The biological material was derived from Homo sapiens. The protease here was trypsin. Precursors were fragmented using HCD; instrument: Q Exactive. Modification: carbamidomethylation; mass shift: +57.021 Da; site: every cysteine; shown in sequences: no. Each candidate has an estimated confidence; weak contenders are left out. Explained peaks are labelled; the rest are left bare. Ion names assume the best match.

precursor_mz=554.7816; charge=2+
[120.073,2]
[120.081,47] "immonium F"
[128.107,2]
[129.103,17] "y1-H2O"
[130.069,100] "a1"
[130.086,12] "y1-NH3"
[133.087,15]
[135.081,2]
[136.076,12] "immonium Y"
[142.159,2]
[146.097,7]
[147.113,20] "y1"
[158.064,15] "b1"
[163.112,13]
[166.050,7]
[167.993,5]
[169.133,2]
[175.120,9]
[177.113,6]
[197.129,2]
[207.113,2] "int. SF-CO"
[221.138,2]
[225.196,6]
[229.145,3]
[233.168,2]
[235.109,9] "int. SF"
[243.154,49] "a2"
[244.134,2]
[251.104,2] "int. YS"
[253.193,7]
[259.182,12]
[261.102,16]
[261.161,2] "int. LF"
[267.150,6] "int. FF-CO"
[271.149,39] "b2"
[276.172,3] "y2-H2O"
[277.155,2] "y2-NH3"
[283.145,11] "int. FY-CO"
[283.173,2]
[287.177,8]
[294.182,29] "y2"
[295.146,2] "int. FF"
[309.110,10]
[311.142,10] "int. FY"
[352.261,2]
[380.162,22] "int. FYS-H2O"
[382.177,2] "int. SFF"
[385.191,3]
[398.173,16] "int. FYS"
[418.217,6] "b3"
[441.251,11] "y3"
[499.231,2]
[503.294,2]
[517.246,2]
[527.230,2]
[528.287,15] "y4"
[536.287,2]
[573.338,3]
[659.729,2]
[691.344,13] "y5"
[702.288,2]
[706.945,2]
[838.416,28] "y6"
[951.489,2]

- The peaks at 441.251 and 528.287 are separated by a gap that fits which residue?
  Between the peaks lies a gap of 87.036, matching serine (S), for which the residue mass is 87.032.

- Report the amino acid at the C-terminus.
  It is lysine (K).

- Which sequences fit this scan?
  (+26.02)-MLFYSFFK
Reliability: strong